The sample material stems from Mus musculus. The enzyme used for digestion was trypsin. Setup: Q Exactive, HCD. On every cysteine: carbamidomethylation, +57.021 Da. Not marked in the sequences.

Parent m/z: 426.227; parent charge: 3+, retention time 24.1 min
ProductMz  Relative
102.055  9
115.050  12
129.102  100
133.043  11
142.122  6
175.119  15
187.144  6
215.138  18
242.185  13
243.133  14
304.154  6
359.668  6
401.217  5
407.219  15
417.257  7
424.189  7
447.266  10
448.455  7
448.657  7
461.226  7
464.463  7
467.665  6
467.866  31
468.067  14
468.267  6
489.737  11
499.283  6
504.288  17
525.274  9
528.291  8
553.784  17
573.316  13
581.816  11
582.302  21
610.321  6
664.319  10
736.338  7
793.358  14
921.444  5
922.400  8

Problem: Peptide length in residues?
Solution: Peptide length = 9 residues.

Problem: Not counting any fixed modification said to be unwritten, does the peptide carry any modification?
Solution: Yes, list a diglycine remnant of ubiquitin on K8.

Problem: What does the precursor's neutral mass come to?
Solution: Evaluating 3 × (m/z − 1.00728) gives 1275.659 Da.

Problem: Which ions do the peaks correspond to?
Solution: 102.06: immonium E, 133.04: immonium C(cam), 175.12: y1, 242.19: b2, 417.26: y2, 504.29: y3, 582.30: y8^2, 664.32: y4, 793.36: y5, 922.40: y6

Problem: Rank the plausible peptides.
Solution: LKLEECSK[GG]R
Match probability: 0.99

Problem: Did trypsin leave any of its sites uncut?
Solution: The chain stayed uncut after K2, which makes 1.